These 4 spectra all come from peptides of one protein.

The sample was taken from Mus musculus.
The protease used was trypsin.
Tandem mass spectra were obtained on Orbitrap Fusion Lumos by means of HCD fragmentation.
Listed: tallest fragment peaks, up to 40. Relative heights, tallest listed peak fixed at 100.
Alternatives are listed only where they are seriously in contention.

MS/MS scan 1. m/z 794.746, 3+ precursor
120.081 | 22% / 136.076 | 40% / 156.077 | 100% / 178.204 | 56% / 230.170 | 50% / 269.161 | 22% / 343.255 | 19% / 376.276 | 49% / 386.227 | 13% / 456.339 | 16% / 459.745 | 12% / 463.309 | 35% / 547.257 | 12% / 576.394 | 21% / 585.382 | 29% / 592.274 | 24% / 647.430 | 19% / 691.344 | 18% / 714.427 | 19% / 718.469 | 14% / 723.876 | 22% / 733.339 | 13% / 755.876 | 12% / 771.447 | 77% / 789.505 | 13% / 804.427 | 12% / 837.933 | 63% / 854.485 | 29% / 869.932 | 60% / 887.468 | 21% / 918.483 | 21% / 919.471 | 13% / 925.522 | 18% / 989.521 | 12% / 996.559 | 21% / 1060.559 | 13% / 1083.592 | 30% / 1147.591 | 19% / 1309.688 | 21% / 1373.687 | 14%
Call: (tmt)-ILEEGM(ox)AASPEHIDVIYLH
Estimated confidence: 0.99
Peak labels: 136.076 [imm. Y]; 156.077 [y1]; 230.170 [cleaved tag]; 269.161 [y2]; 343.255 [b1]; 456.339 [b2]; 585.382 [b3]; 592.274 [int PEHID]; 691.344 [int PEHIDV]; 714.427 [b4]; 723.876 [y13-H2O²⁺]; 755.876 [b12²⁺]; 771.447 [b5]; 854.485 [y7-H2O]; 869.932 [b14²⁺]; 918.483 [b6]; 919.471 [b15²⁺]; 925.522 [b7-CH4SO]; 989.521 [b7]; 996.559 [b8-CH4SO]; 1060.559 [b8]; 1083.592 [b9-CH4SO]; 1147.591 [b9]; 1309.688 [b11-CH4SO]; 1373.687 [b11]

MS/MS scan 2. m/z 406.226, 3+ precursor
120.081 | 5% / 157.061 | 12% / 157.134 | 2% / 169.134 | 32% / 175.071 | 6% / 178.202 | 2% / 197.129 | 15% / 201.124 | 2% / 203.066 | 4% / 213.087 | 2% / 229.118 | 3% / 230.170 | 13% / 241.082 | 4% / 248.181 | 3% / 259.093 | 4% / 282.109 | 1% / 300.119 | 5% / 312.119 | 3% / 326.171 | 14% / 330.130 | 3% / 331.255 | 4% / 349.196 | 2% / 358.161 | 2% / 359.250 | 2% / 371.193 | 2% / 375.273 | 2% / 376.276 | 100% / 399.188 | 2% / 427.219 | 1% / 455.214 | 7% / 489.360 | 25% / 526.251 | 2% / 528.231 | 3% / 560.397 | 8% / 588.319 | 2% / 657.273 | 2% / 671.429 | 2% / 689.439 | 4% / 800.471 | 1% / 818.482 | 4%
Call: SDPVEEAIK(tmt)
Estimated confidence: 0.99
Peak labels: 169.134 [int PV-CO]; 175.071 [a2]; 197.129 [int PV]; 201.124 [int VE-CO]; 203.066 [b2]; 213.087 [int DP]; 229.118 [int VE]; 230.170 [cleaved tag]; 241.082 [int EE-H2O]; 259.093 [int EE]; 282.109 [b3-H2O]; 300.119 [b3]; 312.119 [int EEA-H2O]; 326.171 [int PVE]; 330.130 [int EEA]; 358.161 [int VEE]; 359.250 [y1-NH3]; 371.193 [a4]; 376.276 [y1]; 399.188 [b4]; 455.214 [int PVEE]; 489.360 [y2]; 526.251 [int PVEEA]; 528.231 [b5]; 560.397 [y3]; 657.273 [b6]; 671.429 [y4-H2O]; 689.439 [y4]; 800.471 [y5-H2O]; 818.482 [y5]

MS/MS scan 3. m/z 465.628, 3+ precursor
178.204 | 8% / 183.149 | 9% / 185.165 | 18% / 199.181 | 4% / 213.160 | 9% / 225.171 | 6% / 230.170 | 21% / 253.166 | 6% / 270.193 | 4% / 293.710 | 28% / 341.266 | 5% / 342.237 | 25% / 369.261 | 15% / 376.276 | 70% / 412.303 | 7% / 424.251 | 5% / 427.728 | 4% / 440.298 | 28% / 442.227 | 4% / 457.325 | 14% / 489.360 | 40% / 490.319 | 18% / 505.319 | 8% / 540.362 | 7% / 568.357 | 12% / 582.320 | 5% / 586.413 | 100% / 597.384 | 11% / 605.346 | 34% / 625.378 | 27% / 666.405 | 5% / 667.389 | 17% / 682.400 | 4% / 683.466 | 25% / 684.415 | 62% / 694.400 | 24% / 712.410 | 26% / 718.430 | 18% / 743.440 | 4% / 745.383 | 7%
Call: RLVAQGSPPLK(tmt)
Estimated confidence: 0.99
Peak labels: 185.165 [int LV-CO]; 213.160 [int LV]; 230.170 [cleaved tag]; 253.166 [b2-NH3]; 270.193 [b2]; 293.710 [y3²⁺]; 341.266 [a3]; 342.237 [y4²⁺]; 369.261 [b3]; 376.276 [y1]; 412.303 [a4]; 440.298 [b4]; 489.360 [y2]; 540.362 [a5]; 568.357 [b5]; 586.413 [y3]; 597.384 [a6]; 625.378 [b6]; 683.466 [y4]; 684.415 [a7]; 694.400 [b7-H2O]; 712.410 [b7]

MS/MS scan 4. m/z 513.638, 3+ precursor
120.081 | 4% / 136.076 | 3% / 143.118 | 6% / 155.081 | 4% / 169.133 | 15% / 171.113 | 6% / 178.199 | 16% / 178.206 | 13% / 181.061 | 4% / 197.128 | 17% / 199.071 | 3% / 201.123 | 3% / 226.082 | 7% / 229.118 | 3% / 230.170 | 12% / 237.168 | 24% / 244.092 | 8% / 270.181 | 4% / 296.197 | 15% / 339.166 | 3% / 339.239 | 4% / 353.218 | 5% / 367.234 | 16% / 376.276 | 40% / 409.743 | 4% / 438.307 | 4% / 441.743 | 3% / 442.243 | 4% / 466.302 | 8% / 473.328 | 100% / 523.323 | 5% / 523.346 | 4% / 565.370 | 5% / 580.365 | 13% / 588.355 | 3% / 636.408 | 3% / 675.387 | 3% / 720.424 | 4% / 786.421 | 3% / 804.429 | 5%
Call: VGIPVVAVESDPK(tmt)
Estimated confidence: 0.99
Peak labels: 143.118 [int GI-CO]; 169.133 [int PV-CO]; 171.113 [int GI]; 197.128 [int PV]; 201.123 [int VE-CO]; 229.118 [int VE]; 230.170 [cleaved tag]; 237.168 [y2²⁺]; 270.181 [b3]; 296.197 [int PVV]; 339.239 [a4]; 367.234 [b4]; 376.276 [y1]; 438.307 [a5]; 466.302 [b5]; 473.328 [y2]; 565.370 [b6]; 588.355 [y3]; 636.408 [b7]; 675.387 [y4]; 720.424 [y12²⁺]; 786.421 [y5-H2O]; 804.429 [y5]

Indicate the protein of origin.
Peroxisomal bifunctional enzyme (Ehhadh, Q9DBM2).

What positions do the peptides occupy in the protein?
SDPVEEAIK (173-181), VGIPVVAVESDPK (317-329), ILEEGMAASPEHIDVIYLH (629-647), RLVAQGSPPLK (695-705).

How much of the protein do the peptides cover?
covered=52; length=718 residues; coverage=7%